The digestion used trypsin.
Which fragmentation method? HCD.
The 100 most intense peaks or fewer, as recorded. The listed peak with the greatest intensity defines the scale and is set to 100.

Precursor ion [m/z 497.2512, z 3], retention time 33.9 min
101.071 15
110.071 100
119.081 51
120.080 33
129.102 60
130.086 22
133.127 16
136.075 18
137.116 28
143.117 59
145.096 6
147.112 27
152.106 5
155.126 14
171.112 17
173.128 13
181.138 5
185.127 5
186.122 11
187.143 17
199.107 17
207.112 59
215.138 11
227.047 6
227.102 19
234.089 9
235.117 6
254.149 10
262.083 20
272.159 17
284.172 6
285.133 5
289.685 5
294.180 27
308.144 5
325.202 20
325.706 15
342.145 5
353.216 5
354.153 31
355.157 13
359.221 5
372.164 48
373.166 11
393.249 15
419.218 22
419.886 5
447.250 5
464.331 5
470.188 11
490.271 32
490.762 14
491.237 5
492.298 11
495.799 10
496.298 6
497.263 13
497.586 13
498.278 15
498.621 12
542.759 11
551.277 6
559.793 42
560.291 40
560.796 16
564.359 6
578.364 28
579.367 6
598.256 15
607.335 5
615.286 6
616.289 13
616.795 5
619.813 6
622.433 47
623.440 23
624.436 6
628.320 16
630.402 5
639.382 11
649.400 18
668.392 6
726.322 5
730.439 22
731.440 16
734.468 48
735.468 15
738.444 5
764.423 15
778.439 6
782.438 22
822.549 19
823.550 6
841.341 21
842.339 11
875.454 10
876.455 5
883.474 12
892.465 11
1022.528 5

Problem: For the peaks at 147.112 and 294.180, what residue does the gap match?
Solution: They sit 147.068 apart, and that matches phenylalanine (F) (residue mass 147.068).

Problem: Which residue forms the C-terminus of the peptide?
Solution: Lysine, K.

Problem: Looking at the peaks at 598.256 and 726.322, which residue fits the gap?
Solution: The gap amounts to 128.066; the matching residue is glutamine (Q) at residue mass 128.059.

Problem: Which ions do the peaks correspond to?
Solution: 147.112 is y1 +K, 294.180 is y2 +F, 393.249 is y3 +V, 578.364 is y5 +GK, 289.685 is y5^2, 649.400 is y6 +A, 325.202 is y6^2, 764.423 is y7 +D, 892.465 is y8 +Q, 559.793 is y10^2 +PE, 628.320 is y11^2 +H, 419.218 is y11^3, 372.164 is b3 +SFH, 235.117 is b4^2 +P, 598.256 is b5 +E, 726.322 is b6 +Q, 841.341 is b7 +D, 129.102 is y1-H2O, 130.086 is y1-NH3, 875.454 is y8-NH3, 551.277 is y10-NH3^2, 619.813 is y11-NH3^2, 354.153 is b3-H2O, 207.112 is a2, 491.237 is precursor-H2O^3, 355.157 is int(PEQ), 470.188 is int(PEQD), 101.071 is immonium Q, 110.071 is immonium H, 120.080 is immonium F, 325.706 is y6^2+i, 373.166 is b3+i, 560.291 is y10^2+i, 560.796 is y10^2+2i, 579.367 is y5+i, 842.339 is b7+i, 876.455 is y8-NH3+i

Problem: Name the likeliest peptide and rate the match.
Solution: SFHPEQDAGKVFK (99%)